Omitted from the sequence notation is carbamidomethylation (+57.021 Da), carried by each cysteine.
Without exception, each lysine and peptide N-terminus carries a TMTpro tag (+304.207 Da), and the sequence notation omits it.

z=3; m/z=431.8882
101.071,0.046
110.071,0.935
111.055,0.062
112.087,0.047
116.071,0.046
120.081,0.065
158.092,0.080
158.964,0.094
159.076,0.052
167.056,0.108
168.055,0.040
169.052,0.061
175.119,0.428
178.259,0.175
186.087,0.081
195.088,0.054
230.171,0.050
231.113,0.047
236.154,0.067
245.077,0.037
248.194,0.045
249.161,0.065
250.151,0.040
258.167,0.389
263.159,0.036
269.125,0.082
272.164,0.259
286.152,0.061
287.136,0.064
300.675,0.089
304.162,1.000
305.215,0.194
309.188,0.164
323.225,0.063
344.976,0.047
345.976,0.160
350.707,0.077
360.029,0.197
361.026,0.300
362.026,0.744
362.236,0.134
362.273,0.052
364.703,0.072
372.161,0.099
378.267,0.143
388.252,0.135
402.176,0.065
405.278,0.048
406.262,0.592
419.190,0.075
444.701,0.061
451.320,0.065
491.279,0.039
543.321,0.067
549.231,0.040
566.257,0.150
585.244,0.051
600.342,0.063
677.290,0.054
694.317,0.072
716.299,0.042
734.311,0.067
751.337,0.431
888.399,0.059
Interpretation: THGQFDER
Certainty: confident, 99%
Modified residues: only the fixed ones
Formula: C49[13C]7H85N15[15N]2O18
Mass error: -0.5 ppm
Intensity explained: 58%
Bond coverage: 7 of 7
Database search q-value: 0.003
Fragment matches: 101.071 (Q immonium) | 110.071 (H immonium) | 112.087 (R-NH3 immonium) | 120.081 (F immonium) | 158.092 (y1-NH3+) | 175.119 (y1+) | 186.087 (int(GQ)) | 195.088 (int(HG)) | 245.077 (int(DE)) | 263.159 (b2-H2O++) | 272.164 (b2++) | 286.152 (y2-H2O+) | 287.136 (y2-NH3+) | 300.675 (b3++) | 304.162 (y2+) | 305.215 (intact tag) | 364.703 (b4++) | 378.267 (a1+) | 406.262 (b1+) | 419.190 (y3+) | 444.701 (y7++) | 543.321 (b2+) | 549.231 (y4-NH3+) | 566.257 (y4+) | 600.342 (b3+) | 677.290 (y5-NH3+) | 694.317 (y5+) | 734.311 (y6-NH3+) | 751.337 (y6+) | 888.399 (y7+)

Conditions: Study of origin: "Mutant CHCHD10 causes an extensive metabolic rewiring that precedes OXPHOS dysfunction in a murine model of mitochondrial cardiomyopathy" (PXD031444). Species of origin: Mus musculus. The digestion used trypsin. The mass spectrometer used was Orbitrap Fusion Lumos, with HCD as the fragmentation method.